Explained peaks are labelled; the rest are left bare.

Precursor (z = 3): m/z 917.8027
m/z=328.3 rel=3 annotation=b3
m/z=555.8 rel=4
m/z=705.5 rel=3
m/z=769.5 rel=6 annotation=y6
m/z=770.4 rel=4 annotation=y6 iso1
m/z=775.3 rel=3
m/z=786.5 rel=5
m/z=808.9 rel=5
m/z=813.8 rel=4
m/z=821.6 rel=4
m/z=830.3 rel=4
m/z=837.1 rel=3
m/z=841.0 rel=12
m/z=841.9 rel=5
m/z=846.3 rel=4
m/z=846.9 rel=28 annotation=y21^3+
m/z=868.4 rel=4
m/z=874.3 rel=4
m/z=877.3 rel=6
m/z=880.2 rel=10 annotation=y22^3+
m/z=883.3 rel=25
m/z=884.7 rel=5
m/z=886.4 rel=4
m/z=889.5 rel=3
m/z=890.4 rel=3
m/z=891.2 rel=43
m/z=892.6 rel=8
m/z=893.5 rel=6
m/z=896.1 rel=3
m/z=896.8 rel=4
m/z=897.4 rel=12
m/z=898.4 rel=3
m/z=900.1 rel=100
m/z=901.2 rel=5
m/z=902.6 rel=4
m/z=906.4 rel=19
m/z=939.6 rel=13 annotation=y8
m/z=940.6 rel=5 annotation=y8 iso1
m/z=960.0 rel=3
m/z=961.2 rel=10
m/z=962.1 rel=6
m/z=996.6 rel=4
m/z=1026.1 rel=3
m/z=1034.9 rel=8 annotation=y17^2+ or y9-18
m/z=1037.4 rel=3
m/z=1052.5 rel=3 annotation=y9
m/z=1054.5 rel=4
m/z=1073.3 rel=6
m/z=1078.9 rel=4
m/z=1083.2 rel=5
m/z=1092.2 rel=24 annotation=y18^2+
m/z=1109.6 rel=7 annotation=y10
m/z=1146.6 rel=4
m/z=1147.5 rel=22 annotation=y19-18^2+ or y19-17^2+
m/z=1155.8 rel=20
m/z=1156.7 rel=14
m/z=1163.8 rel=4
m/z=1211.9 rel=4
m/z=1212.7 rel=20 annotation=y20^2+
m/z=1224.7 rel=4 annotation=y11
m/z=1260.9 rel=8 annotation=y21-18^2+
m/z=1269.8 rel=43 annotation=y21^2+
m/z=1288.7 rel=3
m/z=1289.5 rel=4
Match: NVNIQNFHTSWK[Carboxymethyl]DGLGLC[Carbamidomethyl]ALIHR - 60%
Observed mass: 2750.386 Da

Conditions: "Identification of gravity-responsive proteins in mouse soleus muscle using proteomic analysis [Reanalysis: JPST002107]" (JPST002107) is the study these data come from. Sample origin: Mus musculus. Proteolysis: trypsin. Recorded with CID fragmentation (instrument: LTQ Orbitrap Elite). Fragment tolerance: 0.5 m/z.